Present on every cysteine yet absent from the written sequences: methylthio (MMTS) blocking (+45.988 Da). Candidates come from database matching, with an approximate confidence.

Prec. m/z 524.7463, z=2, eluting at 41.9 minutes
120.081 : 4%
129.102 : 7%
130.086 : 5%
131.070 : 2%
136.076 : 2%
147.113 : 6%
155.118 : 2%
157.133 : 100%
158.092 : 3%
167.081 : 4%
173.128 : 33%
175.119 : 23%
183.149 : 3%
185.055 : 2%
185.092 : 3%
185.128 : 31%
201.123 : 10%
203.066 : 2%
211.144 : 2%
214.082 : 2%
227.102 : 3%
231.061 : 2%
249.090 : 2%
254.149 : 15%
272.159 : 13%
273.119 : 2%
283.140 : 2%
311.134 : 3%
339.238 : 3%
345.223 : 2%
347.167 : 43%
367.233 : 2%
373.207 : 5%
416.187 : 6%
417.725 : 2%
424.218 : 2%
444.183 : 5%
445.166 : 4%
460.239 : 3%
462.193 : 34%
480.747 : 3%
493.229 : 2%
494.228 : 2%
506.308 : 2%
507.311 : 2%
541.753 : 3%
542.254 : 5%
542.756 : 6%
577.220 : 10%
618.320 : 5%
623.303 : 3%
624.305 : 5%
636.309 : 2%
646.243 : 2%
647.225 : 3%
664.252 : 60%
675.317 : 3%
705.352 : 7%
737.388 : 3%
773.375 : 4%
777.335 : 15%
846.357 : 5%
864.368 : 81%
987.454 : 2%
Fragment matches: y1 = 175.119 | y3 = 347.167 | y4 = 462.193 | y5 = 577.220 | y6 = 664.252 | y7 = 777.335 | y8 = 864.368 | b2 = 185.128 | b3 = 272.159 | y1-17 = 158.092 | y2-17 = 273.119 | y4-18 = 444.183 | y4-17 = 445.166 | y6-18 = 646.243 | y6-17 = 647.225 | y8-18 = 846.357 | b3-18 = 254.149 | b4-18 = 367.233 | a2 = 157.133 | internal-IS-28 = 173.128 | internal-SD-18 = 185.055 | internal-IS = 201.123 | internal-SD = 203.066 | internal-DN[Deamidated] = 231.061
Rank 1: AISISDN[Deamidated]GDR
Reliability: high
Modifications: deamidation on N7
Elemental formula: C41H69N13O19
Theoretical neutral mass: 1047.4833 Da
Cleavages seen: 7 of 9
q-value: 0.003
Organism: Marchantia polymorpha
Neutral mass: 1047.478 Da
Order taken from the database: A1-I2, G8-D9

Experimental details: The sample derives from Marchantia polymorpha. Digestion protease: trypsin. Spectra were recorded on Orbitrap Exploris 480 using HCD fragmentation.